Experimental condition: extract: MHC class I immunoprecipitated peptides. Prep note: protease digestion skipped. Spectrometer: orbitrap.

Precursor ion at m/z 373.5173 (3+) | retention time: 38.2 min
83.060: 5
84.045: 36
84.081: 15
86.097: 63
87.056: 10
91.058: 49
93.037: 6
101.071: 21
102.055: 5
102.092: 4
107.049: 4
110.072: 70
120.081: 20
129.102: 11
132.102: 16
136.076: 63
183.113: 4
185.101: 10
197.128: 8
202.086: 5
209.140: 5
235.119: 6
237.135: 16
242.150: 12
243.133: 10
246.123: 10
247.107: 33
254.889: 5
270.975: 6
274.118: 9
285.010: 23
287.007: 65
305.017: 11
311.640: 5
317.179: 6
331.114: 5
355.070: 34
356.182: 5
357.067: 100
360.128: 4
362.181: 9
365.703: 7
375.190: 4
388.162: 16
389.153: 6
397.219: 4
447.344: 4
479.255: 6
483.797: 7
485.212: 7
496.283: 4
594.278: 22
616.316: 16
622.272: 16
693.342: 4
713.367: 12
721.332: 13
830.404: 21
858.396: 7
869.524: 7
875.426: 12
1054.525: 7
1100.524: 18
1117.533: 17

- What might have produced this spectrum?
  (-17.03)-QYNPHVHQL (0.99)

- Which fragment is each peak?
  132.10 (y_1), 397.22 (y_3), 496.28 (y_4), 317.18 (y_5^2+), 365.70 (y_6^2+), 389.15 (b_3), 242.15 (y_2-H2O), 243.13 (y_2-NH3), 479.26 (y_4-NH3), 616.32 (y_5-NH3), 713.37 (y_6-NH3), 485.21 (b_8-H2O^2+), 84.05 (a_1), 247.11 (a_2), 86.10 (L/I immonium), 87.06 (N immonium), 101.07 (Q immonium), 110.07 (H immonium), 136.08 (Y immonium)

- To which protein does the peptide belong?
  Disks large homolog 5 (DLG5, Q8TDM6), residues 1426 to 1434.

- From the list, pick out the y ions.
  y1, y3, y4, y5 and y6.

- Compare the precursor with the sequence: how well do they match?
  Using the theoretical m/z of 373.5174, one obtains an error of -0.4 ppm.